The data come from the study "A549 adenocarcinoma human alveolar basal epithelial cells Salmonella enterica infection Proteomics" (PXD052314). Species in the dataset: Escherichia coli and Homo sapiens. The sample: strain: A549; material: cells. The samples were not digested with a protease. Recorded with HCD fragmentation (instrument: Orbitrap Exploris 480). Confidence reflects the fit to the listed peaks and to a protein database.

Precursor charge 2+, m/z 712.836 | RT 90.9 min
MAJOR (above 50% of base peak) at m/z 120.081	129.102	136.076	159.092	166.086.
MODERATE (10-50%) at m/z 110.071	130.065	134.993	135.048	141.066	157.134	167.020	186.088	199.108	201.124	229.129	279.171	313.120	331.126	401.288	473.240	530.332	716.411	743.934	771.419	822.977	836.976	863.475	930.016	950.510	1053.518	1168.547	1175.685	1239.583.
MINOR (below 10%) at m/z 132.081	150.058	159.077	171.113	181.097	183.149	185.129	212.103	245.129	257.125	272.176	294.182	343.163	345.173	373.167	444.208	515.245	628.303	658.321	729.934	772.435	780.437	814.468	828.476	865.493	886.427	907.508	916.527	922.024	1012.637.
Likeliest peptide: GGAADCSFWERLL
Probability correct: 99%
Chemical formula: C63H93N17O19S
Theoretical neutral mass: 1423.6554 Da
Matched intensity: 38%
Bonds covered: 8 of 12
Measured neutral mass: 1423.657 Da
Order not shown by the fragments: G1-A3, R11-L13
Peak identities:
120.08 imm. F
159.09 imm. W
186.09 b3+
229.13 a4+
257.13 b4+
401.29 y3+
530.33 y4+
716.41 y5+
863.48 y6+
950.51 y7+
1053.52 y8+
1168.55 y9+
1239.58 y10+
Further peaks fit a co-eluting peptide: ASGDLAKKKIYPTIWWLF [z=3] - b2+ 159.08, y1+ 166.09, y2+ 279.17, b4+ 331.13, b5+ 444.21, b6+ 515.25, b11+ 1175.69